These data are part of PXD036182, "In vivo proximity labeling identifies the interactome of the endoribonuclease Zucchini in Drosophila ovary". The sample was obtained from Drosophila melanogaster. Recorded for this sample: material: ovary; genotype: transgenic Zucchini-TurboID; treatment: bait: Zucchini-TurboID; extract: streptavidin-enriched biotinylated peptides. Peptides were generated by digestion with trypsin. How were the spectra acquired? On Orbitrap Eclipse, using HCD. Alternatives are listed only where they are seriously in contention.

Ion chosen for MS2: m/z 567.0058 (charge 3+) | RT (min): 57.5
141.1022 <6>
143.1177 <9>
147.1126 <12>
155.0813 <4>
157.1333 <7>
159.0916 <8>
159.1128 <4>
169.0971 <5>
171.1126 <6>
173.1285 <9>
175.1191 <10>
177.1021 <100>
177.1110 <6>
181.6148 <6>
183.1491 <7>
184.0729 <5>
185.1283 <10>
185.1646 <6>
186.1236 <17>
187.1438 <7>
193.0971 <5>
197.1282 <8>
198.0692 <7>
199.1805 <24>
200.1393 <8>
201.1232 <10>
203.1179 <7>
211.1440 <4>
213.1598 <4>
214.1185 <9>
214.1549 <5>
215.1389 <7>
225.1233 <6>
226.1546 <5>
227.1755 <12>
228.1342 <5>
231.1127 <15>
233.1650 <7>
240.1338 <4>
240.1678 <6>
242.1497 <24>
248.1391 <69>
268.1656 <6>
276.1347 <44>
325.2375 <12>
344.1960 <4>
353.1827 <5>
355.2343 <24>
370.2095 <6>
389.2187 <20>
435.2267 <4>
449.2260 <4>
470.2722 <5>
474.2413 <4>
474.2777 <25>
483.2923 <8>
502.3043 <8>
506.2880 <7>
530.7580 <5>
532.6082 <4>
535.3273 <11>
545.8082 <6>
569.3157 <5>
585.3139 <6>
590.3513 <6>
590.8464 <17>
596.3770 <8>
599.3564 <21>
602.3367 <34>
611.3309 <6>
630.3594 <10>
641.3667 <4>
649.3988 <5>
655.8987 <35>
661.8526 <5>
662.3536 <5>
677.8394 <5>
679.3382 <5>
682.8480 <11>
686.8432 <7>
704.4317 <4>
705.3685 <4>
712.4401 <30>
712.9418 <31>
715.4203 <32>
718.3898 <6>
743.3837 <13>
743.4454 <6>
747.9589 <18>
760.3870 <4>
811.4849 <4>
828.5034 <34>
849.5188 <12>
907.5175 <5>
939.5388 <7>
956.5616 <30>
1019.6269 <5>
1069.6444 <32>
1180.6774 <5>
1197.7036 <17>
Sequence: [Carbamidomethyl]-FAIIQLQLLQGNRK
Reliability: 0.80
Alternative assignments: anything else, probability 0.20
Observed mass: 1697.996 Da
Explained peaks: [(147.1126, "y1"), (157.1333, "internal AI-CO"), (177.1021, "a1"), (185.1283, "internal AI"), (199.1805, "internal II-CO"), (214.1549, "internal IQ-CO"), (227.1755, "internal II"), (242.1497, "internal IQ"), (248.1391, "a2"), (276.1347, "b2"), (355.2343, "internal IIQ"), (370.2095, "internal QLQ"), (389.2187, "b3"), (470.2722, "y8-NH3++"), (474.2777, "y4"), (483.2923, "internal IQLQ"), (502.3043, "b4"), (535.3273, "y9++"), (585.3139, "y5-NH3"), (590.8464, "y10-NH3++"), (599.3564, "y10++"), (602.3367, "y5"), (630.3594, "b5"), (655.8987, "y11++"), (712.4401, "y12++"), (712.9418, "y12++ isotope"), (715.4203, "y6"), (743.4454, "b6"), (747.9589, "y13++"), (811.4849, "y7-NH3"), (828.5034, "y7"), (939.5388, "y8-NH3"), (956.5616, "y8"), (1069.6444, "y9"), (1180.6774, "y10-NH3"), (1197.7036, "y10")]